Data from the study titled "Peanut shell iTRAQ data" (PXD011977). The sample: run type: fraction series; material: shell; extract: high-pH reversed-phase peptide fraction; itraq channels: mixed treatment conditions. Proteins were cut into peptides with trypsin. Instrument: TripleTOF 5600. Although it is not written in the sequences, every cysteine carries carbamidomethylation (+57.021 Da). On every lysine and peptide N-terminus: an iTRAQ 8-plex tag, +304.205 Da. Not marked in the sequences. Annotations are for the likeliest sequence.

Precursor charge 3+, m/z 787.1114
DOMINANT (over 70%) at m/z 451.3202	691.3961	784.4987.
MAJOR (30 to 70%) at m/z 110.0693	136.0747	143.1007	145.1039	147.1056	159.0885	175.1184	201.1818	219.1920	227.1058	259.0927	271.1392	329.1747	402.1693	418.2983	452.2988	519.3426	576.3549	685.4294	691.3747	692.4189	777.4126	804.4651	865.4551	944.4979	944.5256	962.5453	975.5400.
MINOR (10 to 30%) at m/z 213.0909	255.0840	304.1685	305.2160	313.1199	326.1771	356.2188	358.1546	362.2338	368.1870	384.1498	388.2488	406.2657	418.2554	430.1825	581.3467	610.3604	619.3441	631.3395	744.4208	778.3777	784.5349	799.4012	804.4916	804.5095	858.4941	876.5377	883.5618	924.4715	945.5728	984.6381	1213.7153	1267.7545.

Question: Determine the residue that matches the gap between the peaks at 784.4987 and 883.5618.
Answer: Here the gap is 99.0631, a match for valine (V) with its residue mass of 99.0684.

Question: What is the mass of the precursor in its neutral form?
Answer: Applying (m/z − 1.00728) × 3 yields 2358.312 Da.

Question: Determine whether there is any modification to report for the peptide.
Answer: No.

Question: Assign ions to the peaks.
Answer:
175.12  y1 +R
685.43  y6
784.50  y7 +V
883.56  y8 +V
984.64  y9 +T
406.27  b1 +T
519.34  b2 +I
576.35  b3 +G
691.40  b4 +D
804.47  b5 +I
962.55  b7 +AS
944.53  b7-18
271.14  VGN internal

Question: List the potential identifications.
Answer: TIGDIASIADNTVVGNLLIR
P(correct): 90%

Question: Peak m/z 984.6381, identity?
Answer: Ion y9 is the peak at m/z 984.6381: the last 9 residues (TVVGNLLIR), charge 1+.